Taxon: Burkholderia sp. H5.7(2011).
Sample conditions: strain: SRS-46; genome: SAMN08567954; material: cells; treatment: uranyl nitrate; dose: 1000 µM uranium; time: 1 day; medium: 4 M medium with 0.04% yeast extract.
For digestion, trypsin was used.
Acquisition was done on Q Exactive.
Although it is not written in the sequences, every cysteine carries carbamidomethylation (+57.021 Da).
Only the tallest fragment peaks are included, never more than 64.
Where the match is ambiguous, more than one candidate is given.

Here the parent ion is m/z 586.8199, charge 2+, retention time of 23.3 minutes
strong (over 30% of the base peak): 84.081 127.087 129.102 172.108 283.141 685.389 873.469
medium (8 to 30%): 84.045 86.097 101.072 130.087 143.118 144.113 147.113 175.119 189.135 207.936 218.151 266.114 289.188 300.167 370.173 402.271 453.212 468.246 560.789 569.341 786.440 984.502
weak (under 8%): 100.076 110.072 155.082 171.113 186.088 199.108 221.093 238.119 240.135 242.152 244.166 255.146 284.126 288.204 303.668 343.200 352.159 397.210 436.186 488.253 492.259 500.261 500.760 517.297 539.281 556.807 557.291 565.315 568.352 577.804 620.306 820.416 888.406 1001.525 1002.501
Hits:
1. K[+43.0058]QSTPADIAAK: 70%
2. [+43.0058]-KQSTPADIAAK: 20%
Too few site-determining ions to place the modification firmly.
What each peak is (top candidate): y(1) 147.113, y(2) 218.151, y(3) 289.188, y(4) 402.271, y(5) 517.297, y(7) 685.389, y(7)++ 343.200, y(8) 786.440, y(9) 873.469, y(10) 1001.525, b(2) 300.167, b(4) 488.253, y(1)-H2O 129.102, y(1)-NH3 130.087, y(10)-NH3 984.502, y(10)-H2O++ 492.259, b(2)-NH3 283.141, b(3)-NH3 370.173, a(1) 144.113, precursor-H2O++ 577.804, internal-TP-CO 171.113, internal-TP 199.108, internal-PAD 284.126, internal-PADI 397.210, internal-PADIA 468.246, internal-PADIAA 539.281, imm. Q-NH3 84.045, imm. K-NH3 84.081, imm. L/I 86.097, imm. Q 101.072